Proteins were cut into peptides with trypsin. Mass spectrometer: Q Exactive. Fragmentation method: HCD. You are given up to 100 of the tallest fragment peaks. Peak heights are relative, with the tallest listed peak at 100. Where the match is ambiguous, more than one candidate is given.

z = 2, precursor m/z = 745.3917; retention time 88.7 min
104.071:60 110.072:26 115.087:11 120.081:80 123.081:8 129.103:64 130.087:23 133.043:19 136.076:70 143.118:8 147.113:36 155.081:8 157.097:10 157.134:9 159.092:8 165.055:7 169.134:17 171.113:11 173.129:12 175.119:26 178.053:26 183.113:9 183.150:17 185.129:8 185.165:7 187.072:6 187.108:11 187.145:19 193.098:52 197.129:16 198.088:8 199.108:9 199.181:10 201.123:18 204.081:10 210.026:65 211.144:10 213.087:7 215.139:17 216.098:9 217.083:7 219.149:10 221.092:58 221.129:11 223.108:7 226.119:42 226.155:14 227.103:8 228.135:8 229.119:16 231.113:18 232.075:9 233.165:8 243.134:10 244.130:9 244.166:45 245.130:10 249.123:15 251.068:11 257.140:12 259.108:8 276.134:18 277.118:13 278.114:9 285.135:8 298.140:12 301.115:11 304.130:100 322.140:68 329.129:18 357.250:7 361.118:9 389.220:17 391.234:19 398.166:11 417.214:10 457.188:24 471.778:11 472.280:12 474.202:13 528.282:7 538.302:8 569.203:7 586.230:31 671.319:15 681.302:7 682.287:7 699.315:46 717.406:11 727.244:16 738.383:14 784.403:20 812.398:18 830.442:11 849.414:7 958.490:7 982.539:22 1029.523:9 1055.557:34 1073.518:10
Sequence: GYTIPQCQELLPK
Match confidence: 99%
Molecular formula: C67H108N16O20S; Calculated monoisotopic mass: 1488.7647 Da; Error: +2.8 ppm; Intensity explained: 39%; Bond coverage: 7 of 12; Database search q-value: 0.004; Precursor neutral mass: 1488.769 Da; Order taken from the database: G1-Y2, P5-Q6, C7-L10
Peak labels:
- 147.113: y1+ +K
- 244.166: y2+ +P
- 357.250: y3+ +L
- 830.442: y7+
- 1055.557: y9+ +PQ
- 528.282: y9++
- 221.092: b2+ +GY
- 322.140: b3+ +T
- 129.103: y1-H2O+
- 130.087: y1-NH3+
- 226.155: y2-H2O+
- 304.130: b3-H2O+
- 417.214: b4-H2O+
- 193.098: a2+
- 329.129: int. PQC
- 361.118: int. CQE
- 457.188: int. PQCQ
- 474.202: int. CQEL
- 586.230: int. PQCQE
- 699.315: int. PQCQEL
- 136.076: imm(Y)